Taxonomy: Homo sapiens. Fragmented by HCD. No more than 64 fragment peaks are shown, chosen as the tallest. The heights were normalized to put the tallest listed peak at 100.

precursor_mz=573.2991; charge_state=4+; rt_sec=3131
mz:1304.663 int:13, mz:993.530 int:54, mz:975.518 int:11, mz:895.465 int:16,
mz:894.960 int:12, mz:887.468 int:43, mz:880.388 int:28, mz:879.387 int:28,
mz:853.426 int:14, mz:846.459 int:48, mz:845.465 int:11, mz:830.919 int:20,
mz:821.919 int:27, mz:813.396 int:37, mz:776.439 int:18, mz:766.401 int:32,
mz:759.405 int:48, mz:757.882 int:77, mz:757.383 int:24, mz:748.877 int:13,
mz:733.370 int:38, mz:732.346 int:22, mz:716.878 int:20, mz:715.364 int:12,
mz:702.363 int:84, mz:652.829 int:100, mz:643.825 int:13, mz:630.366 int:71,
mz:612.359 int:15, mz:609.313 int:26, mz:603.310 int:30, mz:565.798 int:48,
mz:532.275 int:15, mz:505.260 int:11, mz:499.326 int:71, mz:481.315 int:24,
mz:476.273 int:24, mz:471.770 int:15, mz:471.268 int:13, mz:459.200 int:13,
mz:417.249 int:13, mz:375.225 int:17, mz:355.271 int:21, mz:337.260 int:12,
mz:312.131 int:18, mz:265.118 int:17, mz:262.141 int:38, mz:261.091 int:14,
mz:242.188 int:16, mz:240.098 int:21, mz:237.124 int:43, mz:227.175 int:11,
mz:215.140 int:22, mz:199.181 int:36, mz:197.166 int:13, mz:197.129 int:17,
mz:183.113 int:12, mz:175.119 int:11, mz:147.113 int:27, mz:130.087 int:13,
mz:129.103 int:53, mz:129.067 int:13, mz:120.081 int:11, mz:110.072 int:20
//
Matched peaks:
mz,ion
110.072,imm(H)
120.081,imm(F)
129.103,y1-H2O
130.087,y1-NH3
147.113,y1
197.129,TL-H2O internal
199.181,LL-CO internal
215.140,TL internal
227.175,LL internal
242.188,b2
261.091,ME internal
262.141,y2
312.131,SSH internal
337.260,b3-H2O
355.271,b3
375.225,y3
459.200,SSHF internal
476.273,y4
481.315,b5-H2O
499.326,b5
565.798,y9++
609.313,y10++
612.359,b6-H2O
630.366,b6
643.825,y11-H2O++
652.829,y11++
702.363,y12++
715.364,b19+++
733.370,y6
757.383,y13-H2O++
757.882,y13-NH3++
759.405,b7
766.401,y13++
830.919,y14++
846.459,y7
887.468,b8
975.518,y8-H2O
993.530,y8
1304.663,y11
Best match: KLLGSMEQVSSHFLEQTLDK (99%)
PTMs: none; Molecular formula: C100H164N26O33S; Calculated mass: 2289.1675 Da; Intensity explained: 73%; Bonds covered: 16 of 19; Protein: Integrator complex subunit 4 (INTS4, Q96HW7); Location: 304-323